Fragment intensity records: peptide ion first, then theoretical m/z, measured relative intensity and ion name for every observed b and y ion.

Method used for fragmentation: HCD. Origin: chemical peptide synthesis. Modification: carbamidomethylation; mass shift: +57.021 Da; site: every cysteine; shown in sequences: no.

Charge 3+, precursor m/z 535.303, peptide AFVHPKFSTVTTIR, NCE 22
(175.119 80) [y1]
(219.113 519) [b2]
(245.653 40) [y4^2+]
(288.203 50) [y2]
(295.187 70) [y5^2+]
(318.181 120) [b3]
(345.711 20) [y6^2+]
(389.251 160) [y3]
(414.232 100) [b7^2+]
(455.240 400) [b4]
(457.748 110) [b8^2+]
(462.761 50) [y8^2+]
(490.298 989) [y4]
(508.272 190) [b9^2+]
(526.809 130) [y9^2+]
(552.293 20) [b5]
(557.806 340) [b10^2+]
(575.335 999) [y10^2+]
(589.367 350) [y5]
(608.330 90) [b11^2+]
(643.864 799) [y11^2+]
(658.854 20) [b12^2+]
(680.388 80) [b6]
(690.414 170) [y6]
(693.399 709) [y12^2+]
(766.933 70) [y13^2+]
(777.446 140) [y7]
(827.456 30) [b7]
(914.488 50) [b8]
(924.515 70) [y8]
(1015.536 40) [b9]
(1052.610 40) [y9]
(1114.604 30) [b10]
(1149.663 100) [y10]

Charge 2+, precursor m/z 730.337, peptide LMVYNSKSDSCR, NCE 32
(175.119 150) [y1]
(245.132 999) [b2]
(344.200 300) [b3]
(422.182 330) [y3]
(477.209 140) [y8^2+]
(537.209 110) [y4]
(558.741 420) [y9^2+]
(608.275 460) [y10^2+]
(624.241 380) [y5]
(673.795 220) [y11^2+]
(752.336 260) [y6]
(839.368 430) [y7]
(953.411 539) [y8]
(1116.474 649) [y9]
(1215.542 370) [y10]

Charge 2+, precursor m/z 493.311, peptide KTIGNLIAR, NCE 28
(175.119 70) [y1]
(230.150 90) [b2]
(246.156 30) [y2]
(343.234 40) [b3]
(359.240 50) [y3]
(472.324 40) [y4]
(586.367 70) [y5]
(627.382 10) [b6]
(643.389 500) [y6]
(740.466 20) [b7]
(756.473 789) [y7]
(811.504 10) [b8]
(857.520 999) [y8]

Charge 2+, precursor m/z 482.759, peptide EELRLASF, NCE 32
(166.086 999) [y1]
(253.118 320) [y2]
(259.092 20) [b2]
(528.278 50) [b4]
(593.341 90) [y5]
(641.362 40) [b5]
(706.425 240) [y6]
(712.399 120) [b6]
(799.431 120) [b7]
(835.467 50) [y7]

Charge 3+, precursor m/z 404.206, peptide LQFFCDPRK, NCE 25
(147.113 20) [y1]
(200.637 170) [y3^2+]
(242.150 210) [b2]
(338.166 100) [y5^2+]
(389.218 20) [b3]
(400.267 729) [y3]
(411.700 290) [y6^2+]
(485.234 999) [y7^2+]
(515.294 70) [y4]
(549.263 200) [y8^2+]
(675.324 330) [y5]
(822.393 130) [y6]